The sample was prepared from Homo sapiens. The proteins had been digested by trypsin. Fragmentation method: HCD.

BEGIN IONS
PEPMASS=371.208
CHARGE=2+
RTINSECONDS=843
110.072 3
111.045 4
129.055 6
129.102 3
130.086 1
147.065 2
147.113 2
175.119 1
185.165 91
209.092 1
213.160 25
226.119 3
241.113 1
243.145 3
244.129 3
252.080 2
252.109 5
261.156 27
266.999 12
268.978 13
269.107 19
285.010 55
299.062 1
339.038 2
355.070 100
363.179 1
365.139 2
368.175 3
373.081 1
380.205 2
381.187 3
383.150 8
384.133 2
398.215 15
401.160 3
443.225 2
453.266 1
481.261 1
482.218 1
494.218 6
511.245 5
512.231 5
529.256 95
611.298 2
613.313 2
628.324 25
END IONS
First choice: LVMHNK, 99%
Modifications: none | Chemical formula: C32H56N10O8S | Calculated mass: 740.4003 Da | Bond coverage: 5 of 5 | Protein match: Protein unc-119 homolog A (UNC119, Q13432) | Observed mass: 740.401 Da | Residues whose order the peaks leave open: none
Fragment ions:
y_1+: 147.113
y_2+: 261.156
y_3+: 398.215
y_4+: 529.256
y_5+: 628.324
b_2+: 213.160
b_4+: 481.261
y_1-H2O+: 129.102
y_1-NH3+: 130.086
y_2-H2O+: 243.145
y_2-NH3+: 244.129
y_3-H2O+: 380.205
y_3-NH3+: 381.187
y_4-H2O+: 511.245
y_4-NH3+: 512.231
y_5-NH3+: 611.298
a_2+: 185.165
a_4+: 453.266
internal MH-CO: 241.113
internal HN: 252.109
internal MH: 269.107
internal VMH: 368.175
internal MHN: 383.150
internal VMHN: 482.218
imm(H): 110.072